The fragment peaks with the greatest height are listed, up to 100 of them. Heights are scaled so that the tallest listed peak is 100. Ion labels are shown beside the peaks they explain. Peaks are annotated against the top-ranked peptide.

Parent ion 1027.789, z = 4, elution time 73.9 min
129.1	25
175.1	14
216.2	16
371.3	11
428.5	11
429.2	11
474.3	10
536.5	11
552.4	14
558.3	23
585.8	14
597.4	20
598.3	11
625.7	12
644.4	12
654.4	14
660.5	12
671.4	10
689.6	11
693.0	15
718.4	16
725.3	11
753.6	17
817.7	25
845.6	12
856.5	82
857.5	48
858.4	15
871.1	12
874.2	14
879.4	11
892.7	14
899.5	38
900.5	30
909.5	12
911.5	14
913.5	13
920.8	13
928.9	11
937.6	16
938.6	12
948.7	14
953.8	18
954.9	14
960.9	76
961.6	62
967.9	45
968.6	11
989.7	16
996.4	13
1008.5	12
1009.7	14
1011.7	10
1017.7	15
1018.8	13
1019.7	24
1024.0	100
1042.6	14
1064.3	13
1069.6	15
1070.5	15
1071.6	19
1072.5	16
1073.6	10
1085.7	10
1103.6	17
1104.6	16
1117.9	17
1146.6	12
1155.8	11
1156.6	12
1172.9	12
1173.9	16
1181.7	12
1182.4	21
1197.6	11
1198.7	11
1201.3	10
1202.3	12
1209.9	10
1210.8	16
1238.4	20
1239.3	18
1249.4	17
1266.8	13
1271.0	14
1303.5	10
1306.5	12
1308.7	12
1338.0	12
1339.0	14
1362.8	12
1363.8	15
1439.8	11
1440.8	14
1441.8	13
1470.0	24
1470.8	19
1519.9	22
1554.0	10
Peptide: unknown
Precursor neutral mass: 4107.127 Da

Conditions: Sampled organism(s): Homo sapiens. The peptides result from digestion with trypsin. How were the spectra acquired? On Orbitrap Fusion, using HCD. MS2 resolution: low (0.5 m/z tolerance).